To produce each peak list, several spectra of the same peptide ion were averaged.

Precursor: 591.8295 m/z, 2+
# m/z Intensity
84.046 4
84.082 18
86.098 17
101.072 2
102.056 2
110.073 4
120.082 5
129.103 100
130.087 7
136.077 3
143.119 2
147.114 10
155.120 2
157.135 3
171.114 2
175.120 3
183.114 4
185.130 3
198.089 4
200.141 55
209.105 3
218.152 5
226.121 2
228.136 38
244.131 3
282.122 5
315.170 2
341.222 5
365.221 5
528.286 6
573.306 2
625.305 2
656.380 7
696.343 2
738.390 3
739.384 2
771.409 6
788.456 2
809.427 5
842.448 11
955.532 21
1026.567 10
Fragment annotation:
- 147.114: y1 +K
- 218.152: y2 +A
- 365.221: y3 +F
- 528.286: y4 +Y
- 656.380: y5 +K
- 771.409: y6 +D
- 842.448: y7 +A
- 955.532: y8 +L
- 1026.567: y9 +A
- 228.136: b2 +(+57.02)-VA
- 341.222: b3 +L
- 130.087: y1-NH3
- 129.103: a1
- 200.141: a2
- 157.135: int. AL-CO
- 185.130: int. AL
- 244.131: int. DK
- 315.170: int. ADK
- 84.082: imm K-NH3
- 86.098: imm L/I
- 120.082: imm F
- 136.077: imm Y
Potential peptides:
  (+57.02)-VALADKYFAK (prob. 0.99)
Theoretical neutral mass: 1181.6445 Da; Bonds covered: 9 of 9; Source protein: Small ribosomal subunit protein uS14 (rpsN, P0AG59); Protein positions: 14-23

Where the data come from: Sample: Escherichia coli. Which fragmentation method? HCD.